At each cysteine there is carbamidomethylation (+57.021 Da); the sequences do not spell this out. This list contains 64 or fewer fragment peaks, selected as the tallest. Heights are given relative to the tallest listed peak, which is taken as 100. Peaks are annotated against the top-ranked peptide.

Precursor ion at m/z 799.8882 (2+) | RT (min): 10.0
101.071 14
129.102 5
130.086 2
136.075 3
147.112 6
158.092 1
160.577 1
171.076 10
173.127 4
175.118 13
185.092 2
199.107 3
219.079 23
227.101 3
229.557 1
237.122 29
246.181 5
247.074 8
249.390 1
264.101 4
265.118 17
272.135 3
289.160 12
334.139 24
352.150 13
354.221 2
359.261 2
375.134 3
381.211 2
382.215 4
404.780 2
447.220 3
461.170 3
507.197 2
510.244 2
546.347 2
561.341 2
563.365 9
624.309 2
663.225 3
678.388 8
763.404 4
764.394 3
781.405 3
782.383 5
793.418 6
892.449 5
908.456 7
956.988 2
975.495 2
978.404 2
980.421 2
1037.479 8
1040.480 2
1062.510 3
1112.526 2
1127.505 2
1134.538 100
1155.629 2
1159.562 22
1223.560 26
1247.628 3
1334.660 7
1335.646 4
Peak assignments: 175.12 [y1] | 563.37 [y4] | 678.39 [y5] | 793.42 [y6] | 908.46 [y7] | 1037.48 [y8] | 1134.54 [y9] | 1247.63 [y10] | 624.31 [y10++] | 1334.66 [y11] | 265.12 [b2] | 352.15 [b3] | 158.09 [y1-NH3] | 546.35 [y4-NH3] | 510.24 [y8-H2O++] | 334.14 [b3-H2O] | 447.22 [b4-H2O] | 237.12 [a2] | 199.11 [PE-CO internal] | 227.10 [PE internal] | 136.08 [Imm-Y]
Plausible peptides:
1) TYSLPEDDDFIKR [very high]
Molecular formula: C71H107N17O25; Calculated mass: 1597.7624 Da; Precursor error: -0.3 ppm; Explained intensity: 55%; Bond coverage: 9 of 12; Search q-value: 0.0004; Measured neutral mass: 1597.762 Da

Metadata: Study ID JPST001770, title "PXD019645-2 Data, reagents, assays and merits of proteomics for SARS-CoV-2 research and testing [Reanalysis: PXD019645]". Protease used: trypsin. Recorded on Orbitrap Fusion Lumos.